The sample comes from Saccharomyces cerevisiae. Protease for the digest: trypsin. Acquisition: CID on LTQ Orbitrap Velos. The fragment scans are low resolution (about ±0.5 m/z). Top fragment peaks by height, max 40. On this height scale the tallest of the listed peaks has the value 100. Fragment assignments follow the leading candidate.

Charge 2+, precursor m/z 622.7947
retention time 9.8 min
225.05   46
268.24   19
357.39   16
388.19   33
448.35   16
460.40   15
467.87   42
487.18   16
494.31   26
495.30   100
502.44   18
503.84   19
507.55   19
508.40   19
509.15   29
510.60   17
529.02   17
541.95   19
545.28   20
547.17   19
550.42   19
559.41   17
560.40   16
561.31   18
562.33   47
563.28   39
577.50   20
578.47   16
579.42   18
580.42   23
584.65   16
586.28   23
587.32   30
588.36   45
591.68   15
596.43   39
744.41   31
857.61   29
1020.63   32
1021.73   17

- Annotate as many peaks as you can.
  y6 = 744.41; y7 = 857.61; y8 = 1020.63; y9(2+) = 579.42; b2 = 225.05; b3 = 388.19; b5 = 588.36; y8 iso1 = 1021.73

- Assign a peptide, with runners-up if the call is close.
  SHYLSHC[+57.0215]NVK
How sure: high

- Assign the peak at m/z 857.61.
  That's y7 at m/z 857.61, in other words the last 7 residues (LSHCNVK), charge 1+.